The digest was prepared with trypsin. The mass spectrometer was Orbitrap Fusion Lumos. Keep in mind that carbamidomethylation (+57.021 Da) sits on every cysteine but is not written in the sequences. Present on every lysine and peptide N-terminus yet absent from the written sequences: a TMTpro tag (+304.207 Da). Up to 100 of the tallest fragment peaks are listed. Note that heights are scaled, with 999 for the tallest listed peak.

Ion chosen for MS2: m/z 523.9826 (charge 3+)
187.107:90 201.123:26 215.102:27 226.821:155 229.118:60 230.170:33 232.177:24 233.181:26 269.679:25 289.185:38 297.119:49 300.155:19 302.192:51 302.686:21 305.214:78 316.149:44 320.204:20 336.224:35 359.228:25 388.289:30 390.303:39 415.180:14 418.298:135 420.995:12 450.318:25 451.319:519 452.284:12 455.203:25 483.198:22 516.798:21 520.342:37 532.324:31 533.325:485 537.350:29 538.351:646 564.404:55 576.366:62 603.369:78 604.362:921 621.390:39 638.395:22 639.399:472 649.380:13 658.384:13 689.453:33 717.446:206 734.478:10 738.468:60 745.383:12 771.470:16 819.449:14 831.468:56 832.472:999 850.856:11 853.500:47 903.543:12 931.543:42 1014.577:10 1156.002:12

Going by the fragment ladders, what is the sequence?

Precursor m/z = 523.9826, charge = 3+, neutral mass = 1568.926 Da.

y ions, from the C-terminus, starting at water plus a proton (19.018):
y1 451.319: +432.301 = K(+304.21)
y2 538.351: +87.032 = S
y3 639.399: +101.048 = T
y4 738.468: +99.069 = V
y5 853.500: +115.032 = D
What remains between the final y ion and the whole peptide (MH+)? 716.43 = a gap of unknown composition

With a proton (1.007) as the starting point, the b ladder from the N-terminus reads:
b1 418.298: +417.291 = L/I with the terminal +304.21
b2 533.325: +115.027 = D
b3 604.362: +71.037 = A
b4 717.446: +113.084 = L/I
b5 832.472: +115.026 = D
b6 931.543: +99.071 = V
MH+ minus water minus the last b ion: 620.38 = a gap of unknown composition

Match = IDAIDVTSK, mass (calc.) = 1568.927 Da. The steps do not tell L from I, so the letters chosen there are not shown by the ladders.

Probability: 99%
What each peak is:
832.472,b5
604.362,b3
538.351,y2
451.319,y1
533.325,b2
639.399,y3
717.446,b4
418.298,b1
187.107,DV-28 internal
305.214,tag ion
576.366,a3
229.118,ID internal
738.468,y4
853.500,y5
316.149,DVT internal
931.543,b6
621.390,y3-18
390.303,a1
520.342,y2-18
689.453,a4
215.102,DV internal
201.123,VT internal
269.679,y2^2+
320.204,y3^2+
300.155,DAI internal
415.180,DAID internal
903.543,a6
1014.577,b7-18